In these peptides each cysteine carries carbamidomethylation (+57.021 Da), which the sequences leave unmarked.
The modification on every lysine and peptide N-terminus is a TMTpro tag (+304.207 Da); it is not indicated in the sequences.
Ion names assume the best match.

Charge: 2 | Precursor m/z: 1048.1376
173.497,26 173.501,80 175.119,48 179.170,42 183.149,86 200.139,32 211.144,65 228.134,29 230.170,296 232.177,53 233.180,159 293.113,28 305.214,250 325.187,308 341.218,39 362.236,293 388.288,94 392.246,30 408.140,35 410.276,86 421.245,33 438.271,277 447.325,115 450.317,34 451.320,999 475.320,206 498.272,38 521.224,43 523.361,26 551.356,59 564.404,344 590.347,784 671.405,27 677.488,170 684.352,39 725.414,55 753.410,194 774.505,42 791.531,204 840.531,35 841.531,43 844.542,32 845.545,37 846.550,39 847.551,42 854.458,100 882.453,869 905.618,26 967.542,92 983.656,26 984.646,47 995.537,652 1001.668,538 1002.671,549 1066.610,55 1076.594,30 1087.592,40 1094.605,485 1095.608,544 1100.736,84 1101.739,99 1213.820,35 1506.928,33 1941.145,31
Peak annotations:
int. PI-CO 183.149
int. IN-CO 200.139
int. PI 211.144
int. IN 228.134
int. YE 293.113
intact tag 305.214
int. PIN 325.187
int. INL 341.218
b1+ 362.236
int. DYE 408.140
int. PINL 438.271
a2+ 447.325
y1+ 451.320
b2+ 475.320
int. IDYE 521.224
int. PINLI 551.356
y2+ 564.404
b3+ 590.347
y3+ 677.488
a4+ 725.414
b4+ 753.410
y4-NH3+ 774.505
y4+ 791.531
a5+ 854.458
b5+ 882.453
a6+ 967.542
y6-NH3+ 984.646
b6+ 995.537
y6+ 1001.668
y6+ M+1 1002.671
a7+ 1066.610
b7-H2O+ 1076.594
b7+ 1094.605
b7+ M+1 1095.608
y7+ 1100.736
y7+ M+1 1101.739
y8+ 1213.820
Best hit: GIDYEIVPINLIK
Chance of being right: 0.99
Also possible: n/a
Theoretical neutral mass: 2094.2586 Da
Precursor error: +1.0 ppm
Matched intensity: 86%
Backbone bonds with an ion: 11 of 12
Protein's organism: Rattus norvegicus
Precursor neutral mass: 2094.261 Da

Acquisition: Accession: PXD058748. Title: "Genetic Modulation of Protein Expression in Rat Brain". Species sampled: Rattus norvegicus. Experimental condition: material: whole brain. Cleaved with trypsin. Peptides were fragmented with HCD and the spectra were recorded on Orbitrap Fusion.